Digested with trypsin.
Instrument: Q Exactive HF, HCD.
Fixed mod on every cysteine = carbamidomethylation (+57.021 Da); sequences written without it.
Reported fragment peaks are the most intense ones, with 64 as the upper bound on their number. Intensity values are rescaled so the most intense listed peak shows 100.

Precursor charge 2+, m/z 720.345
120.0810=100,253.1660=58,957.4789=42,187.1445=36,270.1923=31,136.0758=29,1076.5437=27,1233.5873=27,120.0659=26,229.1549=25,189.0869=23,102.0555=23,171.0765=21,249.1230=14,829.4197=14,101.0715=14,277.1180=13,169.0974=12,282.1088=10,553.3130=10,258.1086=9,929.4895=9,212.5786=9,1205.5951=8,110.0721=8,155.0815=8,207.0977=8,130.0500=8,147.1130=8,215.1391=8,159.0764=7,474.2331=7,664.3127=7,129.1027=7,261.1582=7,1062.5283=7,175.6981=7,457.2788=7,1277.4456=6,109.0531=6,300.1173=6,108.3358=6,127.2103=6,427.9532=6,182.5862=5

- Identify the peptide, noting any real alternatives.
  IRPGEFEQFEST
Confidence: 99%

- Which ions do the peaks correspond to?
  120.0810 = F immonium | 253.1660 = b2-NH3 | 957.4789 = b8 | 270.1923 = b2 | 1233.5873 = b10 | 120.0659 = y1 | 189.0869 = y2-H2O | 102.0555 = y1-H2O | 249.1230 = int EF-CO | 829.4197 = b7 | 101.0715 = Q immonium | 277.1180 = int EF | 553.3130 = b5 | 258.1086 = int EQ | 929.4895 = a8 | 1205.5951 = a10 | 155.0815 = int PG | 207.0977 = y2

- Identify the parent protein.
  Band 4.1-like protein 3 (EPB41L3, Q9Y2J2), residues 351 to 362.